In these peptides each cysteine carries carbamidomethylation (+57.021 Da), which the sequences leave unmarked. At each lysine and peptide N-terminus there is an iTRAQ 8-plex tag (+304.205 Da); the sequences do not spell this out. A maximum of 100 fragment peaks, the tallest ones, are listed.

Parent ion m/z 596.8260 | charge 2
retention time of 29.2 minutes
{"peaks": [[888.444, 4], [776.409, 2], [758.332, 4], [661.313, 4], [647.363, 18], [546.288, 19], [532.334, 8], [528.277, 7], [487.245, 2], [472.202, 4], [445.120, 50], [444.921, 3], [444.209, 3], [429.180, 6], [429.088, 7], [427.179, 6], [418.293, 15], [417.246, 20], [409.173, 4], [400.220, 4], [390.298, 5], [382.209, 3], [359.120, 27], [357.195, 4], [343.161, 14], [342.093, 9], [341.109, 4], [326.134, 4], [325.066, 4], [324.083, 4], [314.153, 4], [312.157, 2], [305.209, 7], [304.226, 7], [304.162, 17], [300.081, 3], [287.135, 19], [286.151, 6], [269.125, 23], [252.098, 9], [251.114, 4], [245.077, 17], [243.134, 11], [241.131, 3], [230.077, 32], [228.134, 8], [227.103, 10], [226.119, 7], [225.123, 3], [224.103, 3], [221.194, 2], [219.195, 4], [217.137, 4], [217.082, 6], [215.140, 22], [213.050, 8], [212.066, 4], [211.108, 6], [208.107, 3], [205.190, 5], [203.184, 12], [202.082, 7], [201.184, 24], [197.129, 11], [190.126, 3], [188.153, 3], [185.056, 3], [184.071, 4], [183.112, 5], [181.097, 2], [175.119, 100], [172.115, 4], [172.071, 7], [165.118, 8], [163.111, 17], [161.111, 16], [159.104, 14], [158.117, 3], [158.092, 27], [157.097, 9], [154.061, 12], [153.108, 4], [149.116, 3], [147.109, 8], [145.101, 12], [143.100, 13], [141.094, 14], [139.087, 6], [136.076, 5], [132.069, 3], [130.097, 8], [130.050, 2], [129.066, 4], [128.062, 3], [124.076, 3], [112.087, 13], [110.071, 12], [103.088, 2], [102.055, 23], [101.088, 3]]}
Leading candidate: INDEIER (99%)
PTMs: only the fixed ones
Calculated mass: 1191.6402 Da
Mass error: -2.3 ppm
Intensity explained: 37%
Cleavages seen: 6 of 6
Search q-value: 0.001
From protein: Guanine nucleotide-binding protein G(q) subunit alpha (Gnaq, P82471)
Neutral mass: 1191.637 Da
Peak identities: imm E (102.055) | imm R-NH3 (112.087) | y1-NH3 (158.092) | y1 (175.119) | y2-H2O (286.151) | y2-NH3 (287.135) | y2 (304.162) | whole tag (305.209) | internal NDE-H2O (341.109) | internal NDE (359.120) | a1 (390.298) | y3-NH3 (400.220) | y3 (417.246) | b1 (418.293) | internal NDEI (472.202) | y4-H2O (528.277) | b2 (532.334) | y4 (546.288) | b3 (647.363) | y5 (661.313) | y6-NH3 (758.332) | b4 (776.409)

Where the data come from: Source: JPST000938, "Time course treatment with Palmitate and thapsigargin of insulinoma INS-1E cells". Sample species: Rattus rattus. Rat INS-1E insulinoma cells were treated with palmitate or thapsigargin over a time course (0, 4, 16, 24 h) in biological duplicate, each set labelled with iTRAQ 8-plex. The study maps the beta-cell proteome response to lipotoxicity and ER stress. Sample conditions: material: INS-1E insulinoma cells; strain: INS-1E. Digestion of the proteins employed trypsin. The measurements used LTQ Orbitrap Velos as the mass spectrometer and HCD for fragmentation.